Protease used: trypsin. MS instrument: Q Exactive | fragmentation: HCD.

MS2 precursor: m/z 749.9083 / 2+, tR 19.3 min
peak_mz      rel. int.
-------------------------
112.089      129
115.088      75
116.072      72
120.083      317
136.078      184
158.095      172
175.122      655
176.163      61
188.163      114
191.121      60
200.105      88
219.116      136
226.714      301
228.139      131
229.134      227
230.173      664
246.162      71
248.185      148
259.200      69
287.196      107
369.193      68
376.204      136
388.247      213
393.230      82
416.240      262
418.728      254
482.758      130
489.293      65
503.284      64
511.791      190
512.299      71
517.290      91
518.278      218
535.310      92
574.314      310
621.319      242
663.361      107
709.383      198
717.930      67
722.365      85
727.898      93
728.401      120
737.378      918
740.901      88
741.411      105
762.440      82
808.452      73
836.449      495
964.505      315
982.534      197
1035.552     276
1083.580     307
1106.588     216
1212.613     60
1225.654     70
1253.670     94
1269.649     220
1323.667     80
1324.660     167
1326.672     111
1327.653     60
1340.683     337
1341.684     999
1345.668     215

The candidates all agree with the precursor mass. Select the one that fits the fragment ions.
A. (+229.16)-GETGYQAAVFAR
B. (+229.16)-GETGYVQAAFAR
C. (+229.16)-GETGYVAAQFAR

Final answer: B, (+229.16)-GETGYVQAAFAR. b and y ions matched: 15 for A, 19 for B and 17 for C.

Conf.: confident
Peak assignments: imm. R-NH3 at 112.09, imm. F at 120.08, imm. Y at 136.08, y1-NH3+ at 158.10, y1+ at 175.12, int AF-CO at 191.12, int QA at 200.11, int AF at 219.12, int VQ at 228.14, y2-NH3+ at 229.13, cleaved tag at 230.17, y2+ at 246.16, a1+ at 259.20, b1+ at 287.20, y3-NH3+ at 376.20, a2+ at 388.25, y3+ at 393.23, b2+ at 416.24, a3+ at 489.29, b3+ at 517.29, y5-NH3+ at 518.28, y5+ at 535.31, b4+ at 574.31, y6+ at 663.36, a5+ at 709.38, b5+ at 737.38, precursor-H2O++ at 740.90, precursor-NH3++ at 741.41, y7+ at 762.44, a6+ at 808.45, b6+ at 836.45, b7+ at 964.51, y9+ at 982.53, b8+ at 1035.55, y10+ at 1083.58, b9+ at 1106.59, y11+ at 1212.61, a10+ at 1225.65, b10+ at 1253.67